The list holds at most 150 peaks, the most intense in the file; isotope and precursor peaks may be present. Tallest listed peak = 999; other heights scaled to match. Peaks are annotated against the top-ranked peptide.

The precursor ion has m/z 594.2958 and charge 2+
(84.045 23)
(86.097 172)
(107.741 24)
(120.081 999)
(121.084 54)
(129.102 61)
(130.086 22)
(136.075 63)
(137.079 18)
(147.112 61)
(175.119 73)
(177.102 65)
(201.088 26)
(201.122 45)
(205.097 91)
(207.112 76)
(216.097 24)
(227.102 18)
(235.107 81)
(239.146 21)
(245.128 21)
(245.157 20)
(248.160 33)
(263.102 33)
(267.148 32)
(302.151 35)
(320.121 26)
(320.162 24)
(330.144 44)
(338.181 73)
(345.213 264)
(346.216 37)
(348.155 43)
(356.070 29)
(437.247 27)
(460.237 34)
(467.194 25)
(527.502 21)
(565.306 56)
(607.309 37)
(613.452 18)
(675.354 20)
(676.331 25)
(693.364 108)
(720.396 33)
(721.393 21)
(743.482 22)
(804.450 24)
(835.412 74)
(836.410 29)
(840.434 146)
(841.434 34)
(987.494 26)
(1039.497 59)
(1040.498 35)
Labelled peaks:
120.081	imm F
840.434	y6
693.364	y5
235.107	internal-SF
207.112	internal-SF-CO
338.181	y2
175.119	y1
136.075	imm Y
565.306	y4
121.084	imm F M+1
330.144	b3-H2O
348.155	b3
841.434	y6 M+1
437.247	y3
987.494	y7
201.088	b2
676.331	y5-NH3
320.162	a3
84.045	imm Q-NH3
137.079	imm Y M+1
Peptide call: (ac)-ASFFQQVYR (prob. 99%)
Mods: acetylation on the N-terminus; Calculated monoisotopic mass: 1186.5771 Da; Matched intensity: 56%; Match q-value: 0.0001; From protein: Prohibitin (ASPBRDRAFT_194502, A0A1L9UPT5); Taxon: Aspergillus brasiliensis; Measured neutral mass: 1186.577 Da; Stretches of unproven order: A1-S2

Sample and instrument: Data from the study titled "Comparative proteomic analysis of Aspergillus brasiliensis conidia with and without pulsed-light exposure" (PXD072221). The sample material stems from Aspergillus brasiliensis CBS 101740. Conditions of this sample: strain: CBS 101740; material: conidia; treatment: untreated control; dose: 0 J/cm2. Proteins were digested with trypsin. The instrument in this experiment was Q Exactive HF.